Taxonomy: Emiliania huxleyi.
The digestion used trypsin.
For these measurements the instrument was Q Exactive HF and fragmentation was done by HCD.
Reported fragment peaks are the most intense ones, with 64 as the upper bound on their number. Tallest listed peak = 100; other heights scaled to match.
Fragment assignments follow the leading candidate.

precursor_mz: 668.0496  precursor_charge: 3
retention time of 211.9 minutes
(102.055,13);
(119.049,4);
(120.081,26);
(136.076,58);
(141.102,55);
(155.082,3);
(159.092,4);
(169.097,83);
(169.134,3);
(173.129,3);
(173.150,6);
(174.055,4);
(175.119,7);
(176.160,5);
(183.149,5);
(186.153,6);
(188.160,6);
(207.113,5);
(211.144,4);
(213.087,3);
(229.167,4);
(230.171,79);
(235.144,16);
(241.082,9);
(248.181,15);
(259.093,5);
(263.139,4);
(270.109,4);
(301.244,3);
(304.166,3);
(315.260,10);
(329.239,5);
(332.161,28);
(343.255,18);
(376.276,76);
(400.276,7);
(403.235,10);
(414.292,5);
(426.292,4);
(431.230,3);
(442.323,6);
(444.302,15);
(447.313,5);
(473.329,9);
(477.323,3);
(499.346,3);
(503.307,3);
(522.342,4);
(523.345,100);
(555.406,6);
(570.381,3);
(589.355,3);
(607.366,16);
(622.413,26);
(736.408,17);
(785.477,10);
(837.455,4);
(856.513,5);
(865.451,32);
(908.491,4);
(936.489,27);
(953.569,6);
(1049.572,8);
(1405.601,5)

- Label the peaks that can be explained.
  376.276,y(1)
523.345,y(2)
622.413,y(3)
785.477,y(4)
856.513,y(5)
953.569,y(6)
343.255,b(1)
444.302,b(2)
607.366,b(3)
736.408,b(4)
865.451,b(5)
936.489,b(6)
1049.572,b(7)
426.292,b(2)-H2O
589.355,b(3)-H2O
315.260,a(1)
837.455,a(5)
908.491,a(6)
141.102,int PA-CO
169.097,int PA
183.149,int LP-CO
211.144,int LP
235.144,int YV-CO
241.082,int EE-H2O
259.093,int EE
263.139,int YV
332.161,int PAY
431.230,int PAYV
102.055,Imm-E
120.081,Imm-F
136.076,Imm-Y
230.171,cleaved tag

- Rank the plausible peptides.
  [TMT6plex]-LTYEEALPAYVFK[TMT6plex] 99%

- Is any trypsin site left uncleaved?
  None present.

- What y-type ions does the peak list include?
  y1, y2, y3, y4, y5 and y6.

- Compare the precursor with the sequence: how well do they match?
  The calculated value is m/z 668.0482, and the resulting error is +2.1 ppm.

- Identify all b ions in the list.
  b1, b2, b3, b4, b5, b6 and b7.